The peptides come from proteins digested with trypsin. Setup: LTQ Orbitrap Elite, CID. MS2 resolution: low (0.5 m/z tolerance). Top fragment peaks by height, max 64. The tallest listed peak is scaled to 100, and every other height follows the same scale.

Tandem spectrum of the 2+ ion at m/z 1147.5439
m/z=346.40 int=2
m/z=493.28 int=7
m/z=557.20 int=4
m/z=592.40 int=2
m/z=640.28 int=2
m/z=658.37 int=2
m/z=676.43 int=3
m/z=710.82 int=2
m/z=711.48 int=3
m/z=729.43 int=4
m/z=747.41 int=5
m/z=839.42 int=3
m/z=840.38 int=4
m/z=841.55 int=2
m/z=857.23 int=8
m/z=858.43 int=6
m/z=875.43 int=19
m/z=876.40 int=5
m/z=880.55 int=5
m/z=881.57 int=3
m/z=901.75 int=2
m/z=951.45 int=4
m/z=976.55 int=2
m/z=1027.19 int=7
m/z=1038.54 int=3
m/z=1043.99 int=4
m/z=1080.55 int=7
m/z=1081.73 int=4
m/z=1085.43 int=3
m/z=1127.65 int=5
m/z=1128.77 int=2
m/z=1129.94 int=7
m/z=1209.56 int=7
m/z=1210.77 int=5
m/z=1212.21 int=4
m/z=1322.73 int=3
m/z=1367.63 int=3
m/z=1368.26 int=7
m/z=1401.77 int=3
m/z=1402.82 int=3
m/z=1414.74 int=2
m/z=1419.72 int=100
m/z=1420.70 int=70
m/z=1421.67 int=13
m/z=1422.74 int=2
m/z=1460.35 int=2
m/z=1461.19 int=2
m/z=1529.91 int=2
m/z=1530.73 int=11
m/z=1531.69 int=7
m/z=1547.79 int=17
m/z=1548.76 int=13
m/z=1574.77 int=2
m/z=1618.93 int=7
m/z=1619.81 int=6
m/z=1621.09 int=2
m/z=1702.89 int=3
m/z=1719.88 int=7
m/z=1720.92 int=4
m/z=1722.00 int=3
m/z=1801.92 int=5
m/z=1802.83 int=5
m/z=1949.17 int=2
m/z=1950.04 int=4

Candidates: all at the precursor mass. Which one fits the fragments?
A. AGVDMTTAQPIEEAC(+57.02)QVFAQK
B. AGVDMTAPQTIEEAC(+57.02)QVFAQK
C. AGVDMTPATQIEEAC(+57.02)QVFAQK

Choice A, AGVDMTTAQPIEEAC(+57.02)QVFAQK. Tally of matched b and y ions: 23 for A, 16 for B and 16 for C.

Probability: 0.99
Matched peaks:
| m/z | ion |
|---|---|
| 493.28 | y4 |
| 557.20 | b6-18 |
| 592.40 | y5 |
| 658.37 | b7-18 |
| 676.43 | b7 |
| 729.43 | b8-18 |
| 747.41 | b8 |
| 875.43 | b9 |
| 876.40 | b9 iso1 |
| 880.55 | y7 |
| 881.57 | y7 iso1 |
| 951.45 | y8 |
| 1080.55 | y9 |
| 1081.73 | y9 iso1 |
| 1085.43 | b11 |
| 1209.56 | y10 |
| 1322.73 | y11 |
| 1401.77 | y12-18 |
| 1402.82 | y12-18 iso1 |
| 1414.74 | b14 |
| 1419.72 | y12 |
| 1420.70 | y12 iso1 |
| 1529.91 | y13-18 |
| 1530.73 | y13-17 |
| 1531.69 | y13-17 iso1 |
| 1547.79 | y13 |
| 1548.76 | y13 iso1 |
| 1574.77 | b15 |
| 1618.93 | y14 |
| 1619.81 | y14 iso1 |
| 1719.88 | y15 |
| 1720.92 | y15 iso1 |
| 1801.92 | b17 |